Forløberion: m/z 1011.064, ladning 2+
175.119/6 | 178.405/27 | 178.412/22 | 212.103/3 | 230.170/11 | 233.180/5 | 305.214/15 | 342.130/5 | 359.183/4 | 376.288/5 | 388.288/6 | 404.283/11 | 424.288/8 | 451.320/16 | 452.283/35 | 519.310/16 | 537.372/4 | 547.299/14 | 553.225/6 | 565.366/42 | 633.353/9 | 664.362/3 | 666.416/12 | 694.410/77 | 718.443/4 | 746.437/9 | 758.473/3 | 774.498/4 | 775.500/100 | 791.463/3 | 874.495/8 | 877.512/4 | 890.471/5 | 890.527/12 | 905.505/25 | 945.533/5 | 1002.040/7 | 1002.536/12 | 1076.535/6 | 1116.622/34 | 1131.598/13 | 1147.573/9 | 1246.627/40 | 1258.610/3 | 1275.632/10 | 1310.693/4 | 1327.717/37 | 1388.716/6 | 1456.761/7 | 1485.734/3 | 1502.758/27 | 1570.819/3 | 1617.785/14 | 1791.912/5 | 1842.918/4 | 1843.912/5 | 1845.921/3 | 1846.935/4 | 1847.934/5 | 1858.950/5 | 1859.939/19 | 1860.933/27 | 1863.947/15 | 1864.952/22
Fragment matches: {"y1": 451.320, "y4": 775.500, "y5": 890.527, "y7": 1116.622, "y9": 1327.717, "y9(2+)": 664.362, "b1": 452.283, "b2": 565.366, "b3": 694.410, "b4": 791.463, "b5": 905.505, "b7": 1131.598, "b8": 1246.627, "b10": 1456.761, "b11": 1570.819, "y4-17": 758.473, "y9-17": 1310.693, "a1": 424.288, "a2": 537.372, "a3": 666.416, "a5": 877.512, "internal PN": 212.103, "internal PED": 342.130, "internal PNPED": 553.225, "whole tag": 305.214}
Match: [+304.2071]-FLEPNPEDPLNK[+304.2071]
Posterior probability: 99%
PTMs: a TMTpro tag on the N-terminus and a TMTpro tag on K12 | Elemental formula: C80[13C]14H147N17[15N]4O27 | Theoretical neutral mass: 2020.1126 Da | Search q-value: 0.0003 | Source protein: NEDD8-conjugating enzyme Ubc12 (UBE2M, P61081) | Specificity: one end was not made by the enzyme | Residues the ladder does not order: P6-E7, P9-L10

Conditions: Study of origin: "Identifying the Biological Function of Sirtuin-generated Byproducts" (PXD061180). The sample material stems from Homo sapiens. Experimental condition: strain: HCT116; material: cell lysate; extract: soluble fraction after 48-58 °C heat gradient; multiplexed treatments: water control, O-acetyl-ADP-ribose, ADP-ribose, nicotinamide, NAD, AMP (1 mM each). The enzyme used for digestion was trypsin. Setup: Orbitrap Fusion Lumos, HCD.